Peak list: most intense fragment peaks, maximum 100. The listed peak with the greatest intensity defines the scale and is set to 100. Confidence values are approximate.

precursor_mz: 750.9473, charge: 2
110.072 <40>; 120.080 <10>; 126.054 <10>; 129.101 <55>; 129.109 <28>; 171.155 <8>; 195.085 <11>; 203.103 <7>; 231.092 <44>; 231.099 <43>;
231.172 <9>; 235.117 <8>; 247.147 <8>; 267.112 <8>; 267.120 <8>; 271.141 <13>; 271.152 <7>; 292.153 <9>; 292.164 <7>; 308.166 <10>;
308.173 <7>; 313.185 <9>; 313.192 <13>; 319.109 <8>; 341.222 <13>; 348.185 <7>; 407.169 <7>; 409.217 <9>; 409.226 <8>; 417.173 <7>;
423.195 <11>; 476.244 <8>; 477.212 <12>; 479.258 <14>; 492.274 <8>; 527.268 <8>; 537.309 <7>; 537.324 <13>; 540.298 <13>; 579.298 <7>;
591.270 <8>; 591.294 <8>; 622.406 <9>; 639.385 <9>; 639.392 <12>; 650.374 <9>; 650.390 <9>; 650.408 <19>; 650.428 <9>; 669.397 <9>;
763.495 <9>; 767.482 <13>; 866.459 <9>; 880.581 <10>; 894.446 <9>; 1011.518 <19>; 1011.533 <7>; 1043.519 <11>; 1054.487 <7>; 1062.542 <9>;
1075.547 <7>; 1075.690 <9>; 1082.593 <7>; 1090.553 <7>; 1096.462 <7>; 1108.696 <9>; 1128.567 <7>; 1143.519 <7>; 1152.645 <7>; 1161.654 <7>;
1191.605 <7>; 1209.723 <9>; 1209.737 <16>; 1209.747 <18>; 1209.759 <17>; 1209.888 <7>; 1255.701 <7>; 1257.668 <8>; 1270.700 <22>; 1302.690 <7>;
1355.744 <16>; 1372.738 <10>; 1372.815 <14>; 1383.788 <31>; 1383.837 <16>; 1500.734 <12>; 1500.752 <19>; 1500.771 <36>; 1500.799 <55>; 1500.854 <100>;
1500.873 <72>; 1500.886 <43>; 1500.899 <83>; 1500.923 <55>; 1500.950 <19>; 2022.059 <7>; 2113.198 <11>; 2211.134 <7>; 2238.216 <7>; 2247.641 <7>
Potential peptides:
#1 KYTEVLKTHGLLV: 90%
Modifications: none
Calculated monoisotopic mass: 1499.8712 Da
Precursor error: +5.9 ppm
Share of listed intensity explained: 16%
Backbone bonds with an ion: 9 of 12
Taxon: Homo sapiens
Order not fixed by the main ion series: E4-V5, T8-G10
Peak annotations: Imm-H 110.07; y2 231.17; b2 292.16; b10++ 579.30; y6 639.39; y7 767.48; y8 880.58; b9-H2O 1082.59; y10 1108.70; y11 1209.72; b11 1270.70; y12-NH3 1355.74; y12 1372.82; b12 1383.79; precursor 1500.89

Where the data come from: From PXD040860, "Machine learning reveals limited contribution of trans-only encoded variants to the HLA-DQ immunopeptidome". Organism: Homo sapiens. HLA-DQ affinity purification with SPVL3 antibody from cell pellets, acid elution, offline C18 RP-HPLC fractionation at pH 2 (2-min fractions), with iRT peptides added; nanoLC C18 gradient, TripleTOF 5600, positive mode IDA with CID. Recorded for this sample: run type: fraction series; strain: IHW09100; material: HLA-homozygous B lymphoblastoid cells; medium: RPMI with 15% fetal bovine serum and sodium pyruvate; extract: HLA-DQ-bound peptides (SPVL3 antibody affinity eluate); fraction: RP-HPLC fraction 21. These are peptides measured without any protease digest. Which instrument? TripleTOF 5600.